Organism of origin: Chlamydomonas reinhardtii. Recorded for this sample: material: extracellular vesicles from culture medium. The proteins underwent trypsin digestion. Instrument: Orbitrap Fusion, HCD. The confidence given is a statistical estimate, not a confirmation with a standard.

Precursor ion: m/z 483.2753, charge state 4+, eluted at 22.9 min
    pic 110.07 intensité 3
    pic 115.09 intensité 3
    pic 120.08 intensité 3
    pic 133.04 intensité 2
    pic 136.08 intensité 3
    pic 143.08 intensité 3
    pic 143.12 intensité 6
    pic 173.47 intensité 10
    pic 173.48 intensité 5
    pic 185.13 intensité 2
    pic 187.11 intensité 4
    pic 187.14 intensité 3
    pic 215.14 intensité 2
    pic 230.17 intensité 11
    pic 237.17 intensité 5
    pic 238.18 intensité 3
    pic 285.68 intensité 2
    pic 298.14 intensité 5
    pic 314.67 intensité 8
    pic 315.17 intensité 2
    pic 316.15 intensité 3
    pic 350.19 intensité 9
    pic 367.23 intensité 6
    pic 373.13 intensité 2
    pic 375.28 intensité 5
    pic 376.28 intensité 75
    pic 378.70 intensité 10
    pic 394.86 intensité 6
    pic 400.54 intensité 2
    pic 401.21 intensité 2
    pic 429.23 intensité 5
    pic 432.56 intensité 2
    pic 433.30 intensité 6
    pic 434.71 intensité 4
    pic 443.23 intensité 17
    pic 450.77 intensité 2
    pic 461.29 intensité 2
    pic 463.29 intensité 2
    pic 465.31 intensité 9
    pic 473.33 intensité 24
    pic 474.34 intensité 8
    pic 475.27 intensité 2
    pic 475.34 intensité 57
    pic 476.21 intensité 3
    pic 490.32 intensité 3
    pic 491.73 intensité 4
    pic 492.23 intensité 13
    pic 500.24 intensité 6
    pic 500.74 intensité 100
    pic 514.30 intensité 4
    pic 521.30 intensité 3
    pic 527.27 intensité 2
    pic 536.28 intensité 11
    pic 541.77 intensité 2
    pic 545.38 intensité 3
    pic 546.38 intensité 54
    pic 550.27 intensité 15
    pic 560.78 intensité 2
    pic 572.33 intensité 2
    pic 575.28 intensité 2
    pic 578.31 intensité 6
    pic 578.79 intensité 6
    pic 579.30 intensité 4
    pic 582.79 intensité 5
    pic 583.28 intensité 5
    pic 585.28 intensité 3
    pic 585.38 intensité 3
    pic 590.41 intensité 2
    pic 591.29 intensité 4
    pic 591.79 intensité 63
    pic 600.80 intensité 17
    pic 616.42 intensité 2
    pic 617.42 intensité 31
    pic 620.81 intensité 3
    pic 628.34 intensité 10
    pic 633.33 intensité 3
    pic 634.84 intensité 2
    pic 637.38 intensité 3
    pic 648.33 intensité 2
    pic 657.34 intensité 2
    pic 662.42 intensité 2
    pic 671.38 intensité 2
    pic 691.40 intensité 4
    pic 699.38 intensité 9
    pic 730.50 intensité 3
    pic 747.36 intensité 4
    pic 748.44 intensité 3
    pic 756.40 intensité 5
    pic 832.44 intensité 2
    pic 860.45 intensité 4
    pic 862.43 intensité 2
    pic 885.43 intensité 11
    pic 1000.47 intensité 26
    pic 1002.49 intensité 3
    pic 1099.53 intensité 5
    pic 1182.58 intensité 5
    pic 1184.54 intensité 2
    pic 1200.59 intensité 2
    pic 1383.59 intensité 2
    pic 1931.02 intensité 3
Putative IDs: {"(tmt)-HFNAGEDVTLAAVK(tmt)": "confident"}
Elemental formula: C81[13C]8H142N20[15N]2O25
Bond coverage: 13 of 13
Protein match: Large ribosomal subunit protein uL15/eL18 domain-containing protein (CHLRE_14g612450v5, A0A2K3CXF2)
Fragment ions: {"376.28": "y1 +K(tmt)", "475.34": "y2 +V", "238.18": "y2(2+)", "546.38": "y3 +A", "617.42": "y4 +A", "730.50": "y5 +L", "367.23": "b1 +(tmt)-H", "514.30": "b2 +F", "628.34": "b3 +N", "314.67": "b3(2+)", "699.38": "b4 +A", "350.19": "b4(2+)", "756.40": "b5 +G", "378.70": "b5(2+)", "885.43": "b6 +E", "443.23": "b6(2+)", "1000.47": "b7 +D", "500.74": "b7(2+)", "1099.53": "b8 +V", "550.27": "b8(2+)", "1200.59": "b9 +T", "600.80": "b9(2+)", "657.34": "b10(2+) +L", "434.71": "b6-NH3(2+)", "491.73": "b7-H2O(2+)", "492.23": "b7-NH3(2+)", "1182.58": "b9-H2O", "591.79": "b9-H2O(2+)", "648.33": "b10-H2O(2+)", "115.09": "AA-CO internal", "143.08": "AA internal", "185.13": "LA internal", "187.14": "TL-CO internal", "215.14": "TL internal", "298.14": "DVT-H2O internal", "316.15": "DVT internal", "373.13": "AGED internal", "110.07": "immonium H", "120.08": "immonium F", "230.17": "intact tag"}